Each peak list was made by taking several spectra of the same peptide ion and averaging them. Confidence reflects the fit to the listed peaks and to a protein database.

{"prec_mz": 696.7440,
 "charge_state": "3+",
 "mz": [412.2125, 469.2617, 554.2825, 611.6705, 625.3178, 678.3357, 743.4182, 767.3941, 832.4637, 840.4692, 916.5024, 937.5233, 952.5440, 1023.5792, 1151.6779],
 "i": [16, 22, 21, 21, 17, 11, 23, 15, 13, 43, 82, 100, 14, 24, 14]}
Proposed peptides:
- KKPATAAAAAAAKPPPASVELK - fairly confident
Elemental formula: C94H162N26O27 | Matched intensity: 81%
Peak labels: 412.2125 -> internal PATAA, 469.2617 -> y9++, 743.4182 -> y7+, 832.4637 -> y18++, 840.4692 -> y8+, 916.5024 -> y20++, 937.5233 -> y9+, 952.5440 -> b11+, 1023.5792 -> b12+, 1151.6779 -> b13+

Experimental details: Taxon: Zea mays. Fragmentation by CID.